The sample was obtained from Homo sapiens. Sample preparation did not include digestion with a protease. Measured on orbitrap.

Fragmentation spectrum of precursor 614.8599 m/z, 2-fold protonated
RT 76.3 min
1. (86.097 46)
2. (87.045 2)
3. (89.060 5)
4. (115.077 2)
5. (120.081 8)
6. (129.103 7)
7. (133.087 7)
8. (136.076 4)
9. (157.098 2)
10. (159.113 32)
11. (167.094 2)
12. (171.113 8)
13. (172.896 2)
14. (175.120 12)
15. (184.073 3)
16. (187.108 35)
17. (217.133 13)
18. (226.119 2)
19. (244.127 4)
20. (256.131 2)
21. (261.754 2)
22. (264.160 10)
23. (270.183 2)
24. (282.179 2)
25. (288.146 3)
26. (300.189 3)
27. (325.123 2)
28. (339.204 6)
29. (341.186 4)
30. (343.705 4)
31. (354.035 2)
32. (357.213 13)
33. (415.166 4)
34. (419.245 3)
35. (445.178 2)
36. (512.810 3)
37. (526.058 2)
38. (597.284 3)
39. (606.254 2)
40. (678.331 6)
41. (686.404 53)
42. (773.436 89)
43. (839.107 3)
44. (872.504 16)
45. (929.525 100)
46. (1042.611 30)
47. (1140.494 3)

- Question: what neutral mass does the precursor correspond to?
  M = (m/z − 1.00728) × 2 = 1227.705 Da.

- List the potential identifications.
  SVIGVSPAVMIR - almost certain

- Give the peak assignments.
  86.097 (imm(L/I)) | 129.103 (int(GV-CO)) | 157.098 (int(GV)) | 159.113 (a2) | 171.113 (int(IG)) | 175.120 (y1) | 187.108 (b2) | 256.131 (int(SPA)) | 270.183 (int(VIG)) | 282.179 (b3-H2O) | 300.189 (b3) | 339.204 (b4-H2O) | 343.705 (y6²⁺) | 357.213 (b4) | 419.245 (y3) | 686.404 (y6) | 773.436 (y7) | 872.504 (y8) | 929.525 (y9) | 1042.611 (y10)